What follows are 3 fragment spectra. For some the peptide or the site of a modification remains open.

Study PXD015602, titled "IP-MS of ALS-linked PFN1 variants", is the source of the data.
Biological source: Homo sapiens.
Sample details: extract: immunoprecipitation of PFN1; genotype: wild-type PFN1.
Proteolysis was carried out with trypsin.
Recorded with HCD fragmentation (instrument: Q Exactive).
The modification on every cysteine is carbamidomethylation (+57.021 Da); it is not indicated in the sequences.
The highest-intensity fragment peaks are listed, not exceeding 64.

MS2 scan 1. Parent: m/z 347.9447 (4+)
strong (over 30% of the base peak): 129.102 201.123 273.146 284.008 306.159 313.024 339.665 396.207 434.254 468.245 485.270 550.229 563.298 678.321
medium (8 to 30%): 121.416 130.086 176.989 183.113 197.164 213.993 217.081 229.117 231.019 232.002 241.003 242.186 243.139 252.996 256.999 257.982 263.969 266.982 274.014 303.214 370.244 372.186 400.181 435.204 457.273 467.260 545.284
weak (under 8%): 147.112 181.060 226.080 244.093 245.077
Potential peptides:
- LKQDILDEMRK - 0.99
Modified residues: none | Elemental formula: C59H105N17O19S | Calculated mass: 1387.7493 Da | Bond coverage: 9 of 10 | From protein: Protein enabled homolog (ENAH, Q8N8S7) | Protein positions: 558-568 | Taxon: Homo sapiens | Measured neutral mass: 1387.750 Da
Annotated peaks: y1-H2O 129.102, y1-NH3 130.086, y1 147.112, int DI-CO 201.123, int DE-CO 217.081, int DI 229.117, b2 242.186, b4++ 243.139, int QD 244.093, int DE 245.077, y4-H2O++ 273.146, y2 303.214, y5++ 339.665, b3 370.244, int KQD 372.186, y6++ 396.207, y3 434.254, a4 457.273, b4-H2O 467.260, b4-NH3 468.245, b4 485.270, y4-H2O 545.284, y4 563.298, y5 678.321

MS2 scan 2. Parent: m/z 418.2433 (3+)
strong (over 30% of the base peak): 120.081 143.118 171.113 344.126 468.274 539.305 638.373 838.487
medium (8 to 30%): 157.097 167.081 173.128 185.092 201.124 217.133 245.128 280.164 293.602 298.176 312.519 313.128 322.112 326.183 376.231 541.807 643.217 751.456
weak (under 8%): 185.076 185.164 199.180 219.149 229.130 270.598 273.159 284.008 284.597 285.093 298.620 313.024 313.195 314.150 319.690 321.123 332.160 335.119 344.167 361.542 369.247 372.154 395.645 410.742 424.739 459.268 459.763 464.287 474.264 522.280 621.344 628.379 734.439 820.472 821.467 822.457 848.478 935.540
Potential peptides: unidentified
Measured neutral mass: 1251.708 Da

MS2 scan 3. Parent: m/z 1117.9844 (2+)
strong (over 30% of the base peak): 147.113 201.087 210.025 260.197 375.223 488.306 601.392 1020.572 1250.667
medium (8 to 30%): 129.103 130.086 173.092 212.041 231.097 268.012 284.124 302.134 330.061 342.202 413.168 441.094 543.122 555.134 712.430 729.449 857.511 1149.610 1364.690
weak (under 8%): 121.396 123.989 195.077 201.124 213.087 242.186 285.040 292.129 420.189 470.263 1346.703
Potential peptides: unassigned
Measured neutral mass: 2233.954 Da